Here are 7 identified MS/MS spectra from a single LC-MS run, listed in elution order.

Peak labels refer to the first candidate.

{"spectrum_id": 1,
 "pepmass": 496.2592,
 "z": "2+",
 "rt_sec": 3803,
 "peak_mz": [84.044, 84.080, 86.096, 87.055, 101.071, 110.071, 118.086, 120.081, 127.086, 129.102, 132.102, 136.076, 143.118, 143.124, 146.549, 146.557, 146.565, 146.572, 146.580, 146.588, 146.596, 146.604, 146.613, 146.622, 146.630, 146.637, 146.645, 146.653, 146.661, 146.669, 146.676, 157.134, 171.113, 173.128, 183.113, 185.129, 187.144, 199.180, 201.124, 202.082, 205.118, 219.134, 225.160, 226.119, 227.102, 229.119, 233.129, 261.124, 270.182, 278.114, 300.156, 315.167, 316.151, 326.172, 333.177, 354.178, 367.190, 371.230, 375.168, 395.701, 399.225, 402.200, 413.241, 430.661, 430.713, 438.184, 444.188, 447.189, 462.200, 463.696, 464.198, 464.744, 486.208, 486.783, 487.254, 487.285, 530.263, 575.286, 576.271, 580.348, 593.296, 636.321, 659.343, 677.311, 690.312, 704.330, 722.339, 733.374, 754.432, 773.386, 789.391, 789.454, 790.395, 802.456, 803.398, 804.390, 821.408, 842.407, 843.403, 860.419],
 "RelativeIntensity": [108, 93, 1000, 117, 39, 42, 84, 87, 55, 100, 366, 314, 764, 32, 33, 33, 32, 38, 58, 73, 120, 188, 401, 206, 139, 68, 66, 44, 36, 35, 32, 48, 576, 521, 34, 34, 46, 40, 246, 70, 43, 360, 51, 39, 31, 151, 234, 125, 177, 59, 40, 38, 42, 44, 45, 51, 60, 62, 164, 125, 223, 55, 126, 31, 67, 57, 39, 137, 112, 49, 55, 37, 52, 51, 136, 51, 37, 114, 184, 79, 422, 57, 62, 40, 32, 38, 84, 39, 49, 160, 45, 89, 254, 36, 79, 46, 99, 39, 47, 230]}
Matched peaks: y1 132.102 | y2 219.134 | y3 333.177 | y5 593.296 | y6 722.339 | y7 821.408 | b2 171.113 | b3 270.182 | b4 399.225 | b6 659.343 | b7 773.386 | b8 860.419 | y2-H2O 201.124 | y3-H2O 315.167 | y3-NH3 316.151 | y5-H2O 575.286 | y5-NH3 576.271 | y6-H2O 704.330 | y7-H2O 803.398 | b8-H2O 842.407 | a2 143.118 | a4 371.230 | precursor-H2O²⁺ 487.254 | int NS 202.082 | int EP 227.102 | int VE 229.119 | int PY-CO 233.129 | int PY 261.124 | int YN 278.114 | int VEP 326.172 | int PYN 375.168 | int PYNS 462.200 | imm E-H2O 84.044 | imm L/I 86.096 | imm N 87.055 | imm Y 136.076
Top candidate: AVVEPYNSI (near certain)
Chemical formula: C45H70N10O15; Explained intensity: 59%; Bond coverage: 6 of 8; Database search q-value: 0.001; Residues whose order the peaks leave open: A1-V2, P5-Y6

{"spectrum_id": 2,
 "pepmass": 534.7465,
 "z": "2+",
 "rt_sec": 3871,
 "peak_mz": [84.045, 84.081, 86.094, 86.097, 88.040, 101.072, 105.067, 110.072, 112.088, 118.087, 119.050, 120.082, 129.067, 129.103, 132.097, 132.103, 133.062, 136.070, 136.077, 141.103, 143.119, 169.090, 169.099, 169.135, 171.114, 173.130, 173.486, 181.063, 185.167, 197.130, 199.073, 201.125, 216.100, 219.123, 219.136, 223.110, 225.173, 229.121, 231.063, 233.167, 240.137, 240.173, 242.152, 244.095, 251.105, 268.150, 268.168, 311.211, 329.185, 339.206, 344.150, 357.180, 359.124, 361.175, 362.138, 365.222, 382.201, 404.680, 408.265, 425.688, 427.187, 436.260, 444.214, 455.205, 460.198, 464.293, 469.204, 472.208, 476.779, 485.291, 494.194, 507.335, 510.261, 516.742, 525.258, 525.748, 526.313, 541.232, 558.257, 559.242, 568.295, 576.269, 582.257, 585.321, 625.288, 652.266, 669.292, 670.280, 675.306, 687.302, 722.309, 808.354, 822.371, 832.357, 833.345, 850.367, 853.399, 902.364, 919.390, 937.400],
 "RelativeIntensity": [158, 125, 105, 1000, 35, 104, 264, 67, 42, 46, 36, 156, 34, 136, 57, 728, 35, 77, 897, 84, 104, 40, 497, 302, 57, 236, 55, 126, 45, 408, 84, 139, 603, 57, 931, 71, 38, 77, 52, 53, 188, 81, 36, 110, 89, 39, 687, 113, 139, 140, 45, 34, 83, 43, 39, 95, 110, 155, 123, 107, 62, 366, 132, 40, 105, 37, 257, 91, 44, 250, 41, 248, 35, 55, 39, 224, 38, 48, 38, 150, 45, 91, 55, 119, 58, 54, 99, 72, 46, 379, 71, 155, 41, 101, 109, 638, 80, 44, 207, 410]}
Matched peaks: y1 118.087 | y2 219.136 | y3 382.201 | y6 625.288 | b2 242.152 | b3 329.185 | b4 444.214 | b6 558.257 | b7 687.302 | b8 850.367 | y2-H2O 201.125 | y7-H2O 722.309 | b4-NH3 427.187 | b6-NH3 541.232 | b7-H2O 669.292 | b7-NH3 670.280 | b8-H2O 832.357 | b8-NH3 833.345 | a1 101.072 | a8 822.371 | precursor-H2O²⁺ 525.748 | int GGE 244.095 | int DGGE 359.124 | imm E-H2O 84.045 | imm L/I 86.097 | imm D 88.040 | imm Y 136.077
Top candidate: QLSDGGEYTV (very likely); QDSNLEYSL (long shot)
Chemical formula: C45H69N11O19; Explained intensity: 37%; Bond coverage: 7 of 9; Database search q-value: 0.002; Residues whose order the peaks leave open: Q1-L2

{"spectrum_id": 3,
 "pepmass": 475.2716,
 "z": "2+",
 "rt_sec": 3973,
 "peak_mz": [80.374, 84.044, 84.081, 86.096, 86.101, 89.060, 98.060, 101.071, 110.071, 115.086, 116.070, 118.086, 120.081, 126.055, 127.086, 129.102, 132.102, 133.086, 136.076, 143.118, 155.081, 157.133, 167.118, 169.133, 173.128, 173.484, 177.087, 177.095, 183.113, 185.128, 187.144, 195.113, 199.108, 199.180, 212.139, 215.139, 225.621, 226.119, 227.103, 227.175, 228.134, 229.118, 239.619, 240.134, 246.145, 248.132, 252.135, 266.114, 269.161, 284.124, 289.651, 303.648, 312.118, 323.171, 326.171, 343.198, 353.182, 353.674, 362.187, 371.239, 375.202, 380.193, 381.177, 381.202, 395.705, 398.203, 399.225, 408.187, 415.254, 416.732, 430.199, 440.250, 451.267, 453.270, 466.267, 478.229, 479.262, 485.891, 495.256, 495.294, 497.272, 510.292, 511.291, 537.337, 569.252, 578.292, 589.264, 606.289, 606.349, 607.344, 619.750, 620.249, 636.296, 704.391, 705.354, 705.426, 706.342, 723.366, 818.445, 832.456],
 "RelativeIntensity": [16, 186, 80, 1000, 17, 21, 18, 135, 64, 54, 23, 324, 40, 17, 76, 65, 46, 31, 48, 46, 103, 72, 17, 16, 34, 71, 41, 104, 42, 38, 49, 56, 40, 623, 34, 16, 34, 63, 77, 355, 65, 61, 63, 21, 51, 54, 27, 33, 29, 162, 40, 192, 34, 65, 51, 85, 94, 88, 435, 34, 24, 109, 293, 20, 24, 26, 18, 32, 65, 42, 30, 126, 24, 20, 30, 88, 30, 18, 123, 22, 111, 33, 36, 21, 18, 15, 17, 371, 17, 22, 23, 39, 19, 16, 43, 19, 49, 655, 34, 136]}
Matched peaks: y1 118.086 | y2 246.145 | y3 343.198 | y4 440.250 | y5 497.272 | y7 723.366 | b2 227.175 | b4 453.270 | b5 510.292 | b6 607.344 | b7 704.391 | b8 832.456 | y2-H2O 228.134 | y2-NH3 229.118 | y3-NH3 326.171 | y7-H2O 705.354 | y7-NH3 706.342 | y8-H2O 818.445 | a2 199.180 | precursor-H2O²⁺ 466.267 | int GP-CO 127.086 | int GP 155.081 | int PP-CO 167.118 | int PP 195.113 | int PE-CO 199.108 | int PQ 226.119 | int PE 227.103 | int GPP 252.135 | int PEG-H2O 266.114 | int PEG 284.124 | int PPQ 323.171 | int GPPQ 380.193 | int PEGP 381.177 | int PEGPP 478.229 | int PEGPPQ 606.289 | imm E-H2O 84.044 | imm L/I 86.096 | imm Q 101.071
Top candidate: LIPEGPPQV (near certain)
Chemical formula: C44H72N10O13; Explained intensity: 66%; Bond coverage: 6 of 8; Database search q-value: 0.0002; Residues whose order the peaks leave open: P3-E4

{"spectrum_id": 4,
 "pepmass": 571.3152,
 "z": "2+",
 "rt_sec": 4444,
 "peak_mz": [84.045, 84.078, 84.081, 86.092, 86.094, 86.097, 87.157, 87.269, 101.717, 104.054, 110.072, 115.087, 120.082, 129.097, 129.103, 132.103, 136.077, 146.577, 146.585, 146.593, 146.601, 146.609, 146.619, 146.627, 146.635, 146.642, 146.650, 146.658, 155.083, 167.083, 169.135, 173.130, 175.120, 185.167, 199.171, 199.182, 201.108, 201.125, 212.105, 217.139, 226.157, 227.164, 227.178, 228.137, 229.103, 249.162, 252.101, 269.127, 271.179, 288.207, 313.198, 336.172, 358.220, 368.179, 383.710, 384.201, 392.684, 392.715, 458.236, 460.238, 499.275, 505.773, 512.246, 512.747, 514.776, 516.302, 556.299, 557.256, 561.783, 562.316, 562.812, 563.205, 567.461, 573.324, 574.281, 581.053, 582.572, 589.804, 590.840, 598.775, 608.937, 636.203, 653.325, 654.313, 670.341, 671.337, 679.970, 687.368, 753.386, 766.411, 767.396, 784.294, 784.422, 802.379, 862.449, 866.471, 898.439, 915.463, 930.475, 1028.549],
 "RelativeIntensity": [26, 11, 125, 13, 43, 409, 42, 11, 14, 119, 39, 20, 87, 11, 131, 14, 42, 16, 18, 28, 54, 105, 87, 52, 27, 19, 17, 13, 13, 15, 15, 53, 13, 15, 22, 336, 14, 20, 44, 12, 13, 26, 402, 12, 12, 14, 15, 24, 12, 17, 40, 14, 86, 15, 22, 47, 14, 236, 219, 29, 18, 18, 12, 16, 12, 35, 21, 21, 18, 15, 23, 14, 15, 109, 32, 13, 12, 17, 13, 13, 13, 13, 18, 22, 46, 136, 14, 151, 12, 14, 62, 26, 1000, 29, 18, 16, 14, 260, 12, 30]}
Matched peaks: y1 132.103 | y2 288.207 | y4 516.302 | y5 573.324 | y6 687.368 | y7 784.422 | y7²⁺ 392.715 | y8 915.463 | y8²⁺ 458.236 | y9 1028.549 | y9²⁺ 514.776 | b2 227.178 | b3 358.220 | b9²⁺ 505.773 | y2-NH3 271.179 | y4-NH3 499.275 | y5-NH3 556.299 | y6-NH3 670.341 | y7-NH3 767.396 | y7-NH3²⁺ 384.201 | y8-NH3 898.439 | a2 199.182 | precursor-H2O²⁺ 562.316 | precursor-NH3²⁺ 562.812 | int GP 155.083 | int MP-CO 201.108 | int PN 212.105 | int MP 229.103 | int PNG 269.127 | int PNGPMR 653.325 | imm L/I 86.097 | imm M 104.054
Top candidate: LLMPNGPMRI (near certain)
Chemical formula: C50H88N14O12S2; Explained intensity: 66%; Bond coverage: 8 of 9; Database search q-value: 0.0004; Residues whose order the peaks leave open: P7-M8

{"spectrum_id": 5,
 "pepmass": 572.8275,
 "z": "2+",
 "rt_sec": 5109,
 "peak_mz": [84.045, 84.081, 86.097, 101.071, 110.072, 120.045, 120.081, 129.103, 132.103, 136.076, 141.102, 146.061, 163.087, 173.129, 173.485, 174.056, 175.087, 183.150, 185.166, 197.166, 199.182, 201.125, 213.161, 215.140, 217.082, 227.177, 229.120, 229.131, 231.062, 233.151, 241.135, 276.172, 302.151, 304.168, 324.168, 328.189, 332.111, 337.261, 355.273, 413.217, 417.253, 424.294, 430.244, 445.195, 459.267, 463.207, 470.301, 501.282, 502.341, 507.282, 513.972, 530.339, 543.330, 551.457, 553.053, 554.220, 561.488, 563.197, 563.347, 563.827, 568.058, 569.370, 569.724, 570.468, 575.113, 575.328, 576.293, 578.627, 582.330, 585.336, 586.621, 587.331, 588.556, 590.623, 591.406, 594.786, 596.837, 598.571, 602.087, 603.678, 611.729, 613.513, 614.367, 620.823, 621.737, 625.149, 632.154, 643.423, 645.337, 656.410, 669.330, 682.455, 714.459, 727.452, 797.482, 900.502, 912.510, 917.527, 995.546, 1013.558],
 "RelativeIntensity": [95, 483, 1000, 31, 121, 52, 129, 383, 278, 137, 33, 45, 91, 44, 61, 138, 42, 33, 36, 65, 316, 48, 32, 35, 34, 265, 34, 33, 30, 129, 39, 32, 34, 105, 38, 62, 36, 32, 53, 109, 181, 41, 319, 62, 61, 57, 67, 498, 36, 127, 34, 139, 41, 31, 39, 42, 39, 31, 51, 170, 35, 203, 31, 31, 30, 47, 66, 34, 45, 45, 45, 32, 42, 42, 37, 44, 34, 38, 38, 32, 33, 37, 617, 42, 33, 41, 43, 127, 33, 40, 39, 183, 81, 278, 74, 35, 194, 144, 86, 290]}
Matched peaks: y1 132.103 | y2 233.151 | y4 463.207 | y5 576.293 | b3 355.273 | b4 470.301 | b5 569.370 | b6 682.455 | b7 797.482 | b8 912.510 | b9 1013.558 | b9²⁺ 507.282 | y2-H2O 215.140 | y4-H2O 445.195 | b3-H2O 337.261 | b9-H2O 995.546 | precursor-H2O²⁺ 563.827 | int LDV 328.189 | int DDT 332.111 | imm K-NH3 84.081 | imm L/I 86.097
Top candidate: KILDVIDDTI (near certain)
Chemical formula: C51H89N11O18; Explained intensity: 36%; Bond coverage: 7 of 9; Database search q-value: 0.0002; Residues whose order the peaks leave open: K1-L3

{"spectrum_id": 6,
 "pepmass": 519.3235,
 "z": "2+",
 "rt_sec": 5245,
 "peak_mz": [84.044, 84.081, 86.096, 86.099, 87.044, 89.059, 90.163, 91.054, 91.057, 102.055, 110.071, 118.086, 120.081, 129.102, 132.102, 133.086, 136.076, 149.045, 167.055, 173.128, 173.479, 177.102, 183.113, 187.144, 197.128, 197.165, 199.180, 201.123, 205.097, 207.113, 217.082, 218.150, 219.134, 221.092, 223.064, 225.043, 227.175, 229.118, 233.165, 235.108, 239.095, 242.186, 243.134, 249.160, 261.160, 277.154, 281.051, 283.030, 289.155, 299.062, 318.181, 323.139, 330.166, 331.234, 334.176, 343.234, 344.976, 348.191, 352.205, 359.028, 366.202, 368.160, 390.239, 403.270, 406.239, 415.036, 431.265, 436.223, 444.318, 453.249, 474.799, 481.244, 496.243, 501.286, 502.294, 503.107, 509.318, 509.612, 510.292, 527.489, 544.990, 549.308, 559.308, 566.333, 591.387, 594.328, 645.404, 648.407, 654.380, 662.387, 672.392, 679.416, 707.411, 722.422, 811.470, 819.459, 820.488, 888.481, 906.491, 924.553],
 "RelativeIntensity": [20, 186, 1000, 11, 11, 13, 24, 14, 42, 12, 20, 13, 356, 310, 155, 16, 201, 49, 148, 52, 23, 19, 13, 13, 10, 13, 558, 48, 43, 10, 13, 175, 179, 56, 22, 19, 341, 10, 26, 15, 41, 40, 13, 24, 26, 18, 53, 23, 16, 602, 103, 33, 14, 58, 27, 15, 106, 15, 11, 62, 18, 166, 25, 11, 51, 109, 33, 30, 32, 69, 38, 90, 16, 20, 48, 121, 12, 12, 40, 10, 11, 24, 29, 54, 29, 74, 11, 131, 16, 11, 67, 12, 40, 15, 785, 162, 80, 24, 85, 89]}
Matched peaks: y2 218.150 | y3 331.234 | y4 444.318 | y5 591.387 | y6 648.407 | y7 811.470 | y7²⁺ 406.239 | y8 924.553 | b2 227.175 | b3 390.239 | b5 594.328 | b6 707.411 | b8²⁺ 474.799 | y2-NH3 201.123 | a2 199.180 | a5 566.333 | a6 679.416 | int GF-CO 177.102 | int GF 205.097 | int YG 221.092 | int FL-CO 233.165 | int IK 242.186 | int LY-CO 249.160 | int FL 261.160 | int LY 277.154 | int GFL 318.181 | int LYG 334.176 | int YGF 368.160 | int GFLI 431.265 | int LYGF 481.244 | imm K-NH3 84.081 | imm L/I 86.096 | imm F 120.081 | imm Y 136.076
Top candidate: LLYGFLIKA (near certain)
Chemical formula: C53H84N10O11; Explained intensity: 60%; Bond coverage: 8 of 8; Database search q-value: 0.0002; Residues whose order the peaks leave open: none

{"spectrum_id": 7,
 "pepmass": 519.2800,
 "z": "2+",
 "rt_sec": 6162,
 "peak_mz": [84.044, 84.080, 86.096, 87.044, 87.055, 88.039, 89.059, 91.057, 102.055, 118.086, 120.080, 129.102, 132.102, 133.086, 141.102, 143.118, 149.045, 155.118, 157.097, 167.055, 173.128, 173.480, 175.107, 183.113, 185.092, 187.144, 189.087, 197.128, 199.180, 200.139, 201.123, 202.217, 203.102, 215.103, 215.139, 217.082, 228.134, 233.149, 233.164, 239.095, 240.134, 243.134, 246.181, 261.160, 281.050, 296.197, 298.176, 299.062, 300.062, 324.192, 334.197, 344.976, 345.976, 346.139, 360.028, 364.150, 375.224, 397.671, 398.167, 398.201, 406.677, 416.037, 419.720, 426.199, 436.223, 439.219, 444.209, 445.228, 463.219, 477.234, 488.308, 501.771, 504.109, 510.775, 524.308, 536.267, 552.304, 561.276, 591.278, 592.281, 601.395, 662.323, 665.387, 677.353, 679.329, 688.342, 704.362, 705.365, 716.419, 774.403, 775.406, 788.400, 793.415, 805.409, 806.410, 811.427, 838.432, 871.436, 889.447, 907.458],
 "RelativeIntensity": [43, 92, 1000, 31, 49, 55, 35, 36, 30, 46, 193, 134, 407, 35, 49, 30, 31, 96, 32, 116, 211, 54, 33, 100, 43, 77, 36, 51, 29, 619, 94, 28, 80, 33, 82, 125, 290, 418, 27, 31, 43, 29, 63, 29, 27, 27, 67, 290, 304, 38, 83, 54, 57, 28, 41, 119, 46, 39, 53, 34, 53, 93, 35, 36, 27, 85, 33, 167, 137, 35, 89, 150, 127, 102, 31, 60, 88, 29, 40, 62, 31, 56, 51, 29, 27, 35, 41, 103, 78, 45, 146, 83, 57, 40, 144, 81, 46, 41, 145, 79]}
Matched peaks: y1 132.102 | y2 233.149 | y3 334.197 | b2 228.134 | b4 444.209 | b5 591.278 | b6 704.362 | b7 805.409 | y2-H2O 215.139 | b4-H2O 426.199 | a1 87.055 | a2 200.139 | int SEF-H2O 346.139 | int SEF 364.150 | int ISEF 477.234 | imm E-H2O 84.044 | imm L/I 86.096 | imm E 102.055 | imm F 120.080
Top candidate: NISEFLTTI (near certain)
Chemical formula: C47H76N10O16; Explained intensity: 39%; Bond coverage: 6 of 8; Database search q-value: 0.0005; Residues whose order the peaks leave open: N1-I2, S3-E4

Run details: Species: Homo sapiens. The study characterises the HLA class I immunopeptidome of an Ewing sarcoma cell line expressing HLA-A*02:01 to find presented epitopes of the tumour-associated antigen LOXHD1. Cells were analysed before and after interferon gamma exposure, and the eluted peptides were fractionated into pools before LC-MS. Sample conditions: run type: fraction series; strain: SK-N-MC expressing HLA-A*02:01; material: cells; health: Ewing sarcoma; treatment: interferon gamma; dose: 100 IU/mL; time: 24 h; extract: HLA class I peptides (bb7.2 immunoprecipitation); fraction: 6. The samples were not digested with a protease. Instrument: Orbitrap Fusion, HCD.